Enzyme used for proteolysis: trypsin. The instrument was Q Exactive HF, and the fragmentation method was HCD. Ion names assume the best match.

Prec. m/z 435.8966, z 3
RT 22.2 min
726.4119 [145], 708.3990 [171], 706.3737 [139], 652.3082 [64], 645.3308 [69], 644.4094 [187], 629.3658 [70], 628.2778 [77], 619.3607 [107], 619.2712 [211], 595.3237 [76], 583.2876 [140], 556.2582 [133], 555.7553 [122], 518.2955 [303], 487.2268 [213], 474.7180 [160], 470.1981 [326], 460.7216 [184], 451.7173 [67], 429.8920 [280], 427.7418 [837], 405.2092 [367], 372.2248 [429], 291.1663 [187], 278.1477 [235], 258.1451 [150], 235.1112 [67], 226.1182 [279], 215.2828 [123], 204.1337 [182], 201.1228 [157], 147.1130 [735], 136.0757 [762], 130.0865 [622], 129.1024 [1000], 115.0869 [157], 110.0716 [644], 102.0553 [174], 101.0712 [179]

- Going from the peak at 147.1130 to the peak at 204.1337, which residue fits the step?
  The separation is 57.0207, consistent with glycine (G) at residue mass 57.0215.

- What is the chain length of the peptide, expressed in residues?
  It contains 12 residues.

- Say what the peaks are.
  147.11 y1 +K, 204.13 y2 +G, 291.17 y3 +S, 405.21 y4 +N, 518.30 y5 +L, 706.37 y7 +ST, 487.23 b4, 129.10 y1-H2O, 130.09 y1-NH3, 470.20 b4-NH3, 235.11 b4-H2O^2, 583.29 b5-NH3, 101.07 a1, 429.89 precursor-H2O^3

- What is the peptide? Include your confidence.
  QSRDISTLNSGK
Confidence: confident, 99%

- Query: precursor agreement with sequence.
  By calculation the m/z is 435.8968, which means an error of -0.4 ppm.

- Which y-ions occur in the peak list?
  y1, y2, y3, y4, y5 and y7.

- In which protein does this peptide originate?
  Dolichyl-diphosphooligosaccharide--protein glycosyltransferase subunit 1 (Rpn1, Q91YQ5), residues 506 to 517.

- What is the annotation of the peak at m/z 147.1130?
  What appears at m/z 147.1130 is y1, namely the last residue (K), charge 1+.